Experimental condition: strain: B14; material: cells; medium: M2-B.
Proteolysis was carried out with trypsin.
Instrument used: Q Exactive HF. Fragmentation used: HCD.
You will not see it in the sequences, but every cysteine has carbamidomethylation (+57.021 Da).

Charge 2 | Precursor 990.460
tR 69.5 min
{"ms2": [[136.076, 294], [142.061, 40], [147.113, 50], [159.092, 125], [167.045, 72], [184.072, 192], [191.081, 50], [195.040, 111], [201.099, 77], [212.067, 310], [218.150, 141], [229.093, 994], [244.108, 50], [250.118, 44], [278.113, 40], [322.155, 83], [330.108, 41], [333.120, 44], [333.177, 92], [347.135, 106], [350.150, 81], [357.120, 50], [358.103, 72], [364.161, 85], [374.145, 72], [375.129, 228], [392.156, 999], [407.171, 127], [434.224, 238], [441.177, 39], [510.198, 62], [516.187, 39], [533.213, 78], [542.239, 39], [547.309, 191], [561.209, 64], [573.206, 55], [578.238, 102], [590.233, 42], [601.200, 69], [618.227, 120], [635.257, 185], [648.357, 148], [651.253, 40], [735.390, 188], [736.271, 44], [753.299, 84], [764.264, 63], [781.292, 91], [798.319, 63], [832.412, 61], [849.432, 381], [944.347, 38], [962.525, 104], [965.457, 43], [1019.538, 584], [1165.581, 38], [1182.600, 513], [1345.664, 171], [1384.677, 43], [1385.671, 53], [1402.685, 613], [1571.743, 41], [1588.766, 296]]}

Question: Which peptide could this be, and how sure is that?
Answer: NNYWGYYGINSTLTDAK [0.99]

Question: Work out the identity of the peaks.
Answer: immonium Y (136.076); y1 (147.113); immonium W (159.092); a2 (201.099); b2-NH3 (212.067); y2 (218.150); b2 (229.093); internal-WG (244.108); internal-NY-CO (250.118); internal-NY (278.113); internal-YW-CO (322.155); y3 (333.177); internal-YW (350.150); a3 (364.161); b3-H2O (374.145); b3-NH3 (375.129); b3 (392.156); internal-YWG (407.171); y4 (434.224); internal-GYYG (441.177); y5 (547.309); b4-NH3 (561.209); b4 (578.238); b5-NH3 (618.227); b5 (635.257); y6 (648.357); y7 (735.390); b6-NH3 (781.292); b6 (798.319); y8-NH3 (832.412); y8 (849.432); y10 (1019.538); y11-NH3 (1165.581); y11 (1182.600); y12 (1345.664); y13-H2O (1384.677); y13-NH3 (1385.671); y13 (1402.685); y14-NH3 (1571.743); y14 (1588.766)

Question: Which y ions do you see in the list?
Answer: y1, y2, y3, y4, y5, y6, y7, y8, y10, y11, y12, y13 and y14.

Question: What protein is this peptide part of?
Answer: Outer membrane protein (PBR_0332, D8DXY3), residues 556 to 572.